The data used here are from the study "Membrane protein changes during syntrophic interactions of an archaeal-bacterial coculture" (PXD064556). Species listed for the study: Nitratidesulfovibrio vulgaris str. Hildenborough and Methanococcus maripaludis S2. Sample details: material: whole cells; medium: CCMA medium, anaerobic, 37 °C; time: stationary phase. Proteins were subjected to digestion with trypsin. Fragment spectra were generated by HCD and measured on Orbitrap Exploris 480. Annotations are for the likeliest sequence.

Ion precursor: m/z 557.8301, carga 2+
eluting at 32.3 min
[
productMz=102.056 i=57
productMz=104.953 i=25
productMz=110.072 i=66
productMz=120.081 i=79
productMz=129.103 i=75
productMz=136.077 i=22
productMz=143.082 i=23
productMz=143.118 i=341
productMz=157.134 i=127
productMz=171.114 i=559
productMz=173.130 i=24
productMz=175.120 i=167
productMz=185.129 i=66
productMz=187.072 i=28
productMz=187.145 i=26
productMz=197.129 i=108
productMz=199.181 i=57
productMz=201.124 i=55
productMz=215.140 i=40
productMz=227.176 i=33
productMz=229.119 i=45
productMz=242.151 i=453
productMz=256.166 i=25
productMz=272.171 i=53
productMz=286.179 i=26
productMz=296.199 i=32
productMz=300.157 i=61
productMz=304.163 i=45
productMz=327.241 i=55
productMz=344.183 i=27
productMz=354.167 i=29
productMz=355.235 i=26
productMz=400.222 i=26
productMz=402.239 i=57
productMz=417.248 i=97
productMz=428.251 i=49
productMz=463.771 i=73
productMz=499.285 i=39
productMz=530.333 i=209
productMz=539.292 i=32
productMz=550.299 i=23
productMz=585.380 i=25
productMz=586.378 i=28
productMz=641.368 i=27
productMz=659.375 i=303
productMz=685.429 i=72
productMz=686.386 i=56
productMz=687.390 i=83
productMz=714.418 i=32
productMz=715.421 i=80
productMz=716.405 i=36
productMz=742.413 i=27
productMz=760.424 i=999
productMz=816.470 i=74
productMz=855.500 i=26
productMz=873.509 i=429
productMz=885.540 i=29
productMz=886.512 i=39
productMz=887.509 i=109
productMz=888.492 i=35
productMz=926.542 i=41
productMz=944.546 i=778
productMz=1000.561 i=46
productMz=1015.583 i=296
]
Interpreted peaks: {"102.056": "imm E", "143.082": "int. AA", "143.118": "a2", "157.134": "int. AL-28", "171.114": "b2", "175.120": "y1", "185.129": "int. AL", "187.145": "int. LT-28", "197.129": "int. LT-18", "199.181": "int. IL-28", "215.140": "int. LT", "227.176": "int. IL", "242.151": "b3", "256.166": "int. AAL", "286.179": "int. ALT", "304.163": "y2", "327.241": "a4", "344.183": "int. LTE", "355.235": "b4", "400.222": "y3-17", "417.248": "y3", "428.251": "y7-18^2", "463.771": "y8-18^2", "499.285": "y9-18^2", "530.333": "y4", "641.368": "y5-18", "659.375": "y5", "742.413": "y6-18", "760.424": "y6", "855.500": "y7-18", "873.509": "y7", "926.542": "y8-18", "944.546": "y8", "1015.583": "y9"}
Proposed peptide: VAALTEILER
Confidence: 99%
Chemical formula: C49H87N13O16
Mass error: +5.6 ppm
Intensity explained: 80%
Source protein: YcaO domain-containing protein (DVU_1223, Q72CR0)
Location: 233-242
Measured neutral mass: 1113.646 Da
Stretches of unproven order: none